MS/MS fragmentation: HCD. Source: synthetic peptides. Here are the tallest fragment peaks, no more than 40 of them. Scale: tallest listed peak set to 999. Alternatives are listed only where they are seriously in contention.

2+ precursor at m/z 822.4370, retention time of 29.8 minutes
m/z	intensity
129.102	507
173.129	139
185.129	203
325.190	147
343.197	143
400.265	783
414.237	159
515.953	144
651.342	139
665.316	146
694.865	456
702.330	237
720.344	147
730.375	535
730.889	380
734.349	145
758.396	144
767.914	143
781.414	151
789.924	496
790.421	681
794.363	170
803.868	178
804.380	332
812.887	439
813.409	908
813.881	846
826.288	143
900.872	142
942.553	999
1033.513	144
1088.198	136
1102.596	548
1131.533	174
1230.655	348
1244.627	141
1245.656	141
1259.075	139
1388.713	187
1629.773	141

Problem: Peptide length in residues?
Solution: Its length is 15 residues.

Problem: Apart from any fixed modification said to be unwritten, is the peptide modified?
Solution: Affirmative: carbamidomethylation on C7.

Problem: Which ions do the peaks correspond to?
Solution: 400.265 [y3 +PRK]; 942.553 [y8]; 1102.596 [y9 +C[+57.0215]]; 1230.655 [y10 +Q]; 651.342 [y11++ +A]; 1388.713 [y12 +S]; 694.865 [y12++]; 730.375 [y13++ +A]; 185.129 [b2 +AL]; 343.197 [b4 +AS]; 414.237 [b5 +A]; 702.330 [b7 +QC[+57.0215]]; 1131.533 [b11]; 1244.627 [b12 +I]; 129.102 [y1-H2O]; 325.190 [b4-H2O]

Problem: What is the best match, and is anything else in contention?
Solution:
  ALASAQC[+57.0215]PQFGIPRK - 0.99

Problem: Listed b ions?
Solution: b2, b4, b5, b7, b11 and b12.

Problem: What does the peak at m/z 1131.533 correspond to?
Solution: m/z 1131.533 = b11; the first 11 residues (ALASAQCPQFG), charge 1+.

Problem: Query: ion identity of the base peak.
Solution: For m/z 942.553, the assignment is y8: the last 8 residues (PQFGIPRK), charge 1+.